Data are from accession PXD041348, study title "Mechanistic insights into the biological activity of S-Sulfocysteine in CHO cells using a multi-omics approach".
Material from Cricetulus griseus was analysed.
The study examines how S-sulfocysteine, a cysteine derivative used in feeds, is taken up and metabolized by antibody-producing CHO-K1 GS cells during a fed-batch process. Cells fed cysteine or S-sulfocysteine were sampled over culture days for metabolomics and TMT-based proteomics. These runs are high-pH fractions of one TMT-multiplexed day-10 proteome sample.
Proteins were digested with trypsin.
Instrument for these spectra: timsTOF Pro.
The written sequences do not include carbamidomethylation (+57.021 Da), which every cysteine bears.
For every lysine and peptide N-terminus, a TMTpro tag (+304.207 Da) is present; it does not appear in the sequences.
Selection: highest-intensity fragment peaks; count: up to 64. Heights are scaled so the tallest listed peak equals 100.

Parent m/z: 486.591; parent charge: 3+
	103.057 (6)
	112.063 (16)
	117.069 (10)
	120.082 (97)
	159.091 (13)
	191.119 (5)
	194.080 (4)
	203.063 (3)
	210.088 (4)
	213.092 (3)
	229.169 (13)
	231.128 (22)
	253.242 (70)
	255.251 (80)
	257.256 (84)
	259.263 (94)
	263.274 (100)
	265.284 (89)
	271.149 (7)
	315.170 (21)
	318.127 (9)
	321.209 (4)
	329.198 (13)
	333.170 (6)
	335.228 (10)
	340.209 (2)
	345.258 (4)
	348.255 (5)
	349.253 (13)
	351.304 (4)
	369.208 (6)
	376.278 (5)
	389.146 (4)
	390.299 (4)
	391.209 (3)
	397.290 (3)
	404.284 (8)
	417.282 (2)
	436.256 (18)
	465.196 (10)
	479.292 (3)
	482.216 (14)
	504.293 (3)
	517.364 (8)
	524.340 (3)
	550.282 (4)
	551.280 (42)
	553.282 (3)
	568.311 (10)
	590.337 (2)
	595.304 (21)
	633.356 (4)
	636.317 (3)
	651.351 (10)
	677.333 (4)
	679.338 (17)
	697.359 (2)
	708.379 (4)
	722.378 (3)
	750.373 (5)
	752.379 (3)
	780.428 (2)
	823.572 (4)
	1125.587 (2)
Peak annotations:
imm. F 120.082
b2 551.280
y4 595.304
b1 436.256
b3 679.338
y3 482.216
y3-NH3 465.196
a3 651.351
y2-NH3 318.127
b4 750.373
y5 708.379
a4 722.378
Top hit: MDQAIIFCR (confident)
Modifications: only the fixed ones
Calculated mass: 1456.7491 Da
Intensity explained: 24%
Backbone bonds with an ion: 6 of 8
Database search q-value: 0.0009
Protein match: ATP-dependent RNA helicase (Ddx1, A0A8C2M6G7)
Measured neutral mass: 1456.751 Da
Stretches of unproven order: F7-R9